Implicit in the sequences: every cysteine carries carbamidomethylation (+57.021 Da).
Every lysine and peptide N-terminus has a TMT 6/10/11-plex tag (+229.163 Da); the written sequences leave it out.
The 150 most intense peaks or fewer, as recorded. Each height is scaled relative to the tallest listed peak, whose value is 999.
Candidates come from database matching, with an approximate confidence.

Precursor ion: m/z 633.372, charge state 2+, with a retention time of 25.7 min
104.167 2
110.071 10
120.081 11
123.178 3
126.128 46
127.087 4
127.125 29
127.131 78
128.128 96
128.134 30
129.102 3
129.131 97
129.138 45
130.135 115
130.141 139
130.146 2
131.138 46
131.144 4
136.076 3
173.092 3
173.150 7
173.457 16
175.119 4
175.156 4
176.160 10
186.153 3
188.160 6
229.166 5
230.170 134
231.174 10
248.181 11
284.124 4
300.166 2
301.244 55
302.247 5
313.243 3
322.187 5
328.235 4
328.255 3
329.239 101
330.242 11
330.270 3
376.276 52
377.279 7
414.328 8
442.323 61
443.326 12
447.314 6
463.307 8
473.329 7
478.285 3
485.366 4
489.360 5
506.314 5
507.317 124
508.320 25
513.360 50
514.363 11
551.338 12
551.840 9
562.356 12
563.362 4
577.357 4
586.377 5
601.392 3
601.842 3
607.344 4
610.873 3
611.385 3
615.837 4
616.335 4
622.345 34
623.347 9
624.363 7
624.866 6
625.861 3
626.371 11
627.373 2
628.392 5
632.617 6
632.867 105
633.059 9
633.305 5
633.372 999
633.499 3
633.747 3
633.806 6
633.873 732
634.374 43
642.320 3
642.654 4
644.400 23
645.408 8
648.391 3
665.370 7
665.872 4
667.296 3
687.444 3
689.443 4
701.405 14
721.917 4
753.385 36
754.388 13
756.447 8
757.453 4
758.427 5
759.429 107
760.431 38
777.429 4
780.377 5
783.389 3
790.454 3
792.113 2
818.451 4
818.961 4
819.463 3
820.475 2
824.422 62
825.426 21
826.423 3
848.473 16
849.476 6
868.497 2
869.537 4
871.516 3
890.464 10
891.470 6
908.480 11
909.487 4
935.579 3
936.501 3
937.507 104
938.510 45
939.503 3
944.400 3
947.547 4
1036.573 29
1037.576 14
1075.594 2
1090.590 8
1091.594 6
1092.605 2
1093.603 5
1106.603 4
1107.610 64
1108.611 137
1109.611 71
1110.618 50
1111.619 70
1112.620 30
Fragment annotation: 633.372 -> parent++, 130.141 -> reporter, 230.170 -> tag ion, 507.317 -> y2, 130.135 -> reporter, 759.429 -> b5, 937.507 -> y6, 329.239 -> b1, 129.131 -> reporter, 128.128 -> reporter, 127.131 -> reporter, 824.422 -> y5, 442.323 -> b2, 301.244 -> a1, 376.276 -> y1, 513.360 -> b3, 126.128 -> reporter, 131.138 -> reporter, 938.510 -> y6 isotope, 129.138 -> reporter, 760.431 -> b5 isotope, 753.385 -> y4, 622.345 -> y3, 128.134 -> reporter, 127.125 -> reporter, 508.320 -> y2 isotope, 644.400 -> b4, 825.426 -> y5 isotope, 754.388 -> y4 isotope, 443.326 -> b2 isotope, 514.363 -> b3 isotope, 330.242 -> b1 isotope, 890.464 -> b6, 231.174 -> tag ion isotope, 623.347 -> y3 isotope, 414.328 -> a2, 645.408 -> b4 isotope, 377.279 -> y1 isotope, 624.363 -> parent-H2O++, 624.866 -> parent-H2O++ isotope, 891.470 -> b6 isotope, 302.247 -> a1 isotope, 485.366 -> a3, 131.144 -> reporter, 826.423 -> y5 2nd isotope, 130.146 -> reporter
Sequences that fit:
#1 VLAMDMK (prob. 0.99)
PTMs: only the fixed ones
Molecular formula: C50[13C]8H102N10[15N]2O14S2
Intensity explained: 62%
Protein match: Bifunctional epoxide hydrolase 2 (EPHX2, P34913)
Position in protein: 288-294
Neutral mass: 1264.729 Da

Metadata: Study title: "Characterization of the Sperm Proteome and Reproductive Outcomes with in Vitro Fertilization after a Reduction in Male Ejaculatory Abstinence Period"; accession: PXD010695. The origin of the sample is Homo sapiens. The digestion used trypsin. Spectra were acquired by HCD fragmentation; the instrument was Orbitrap Fusion.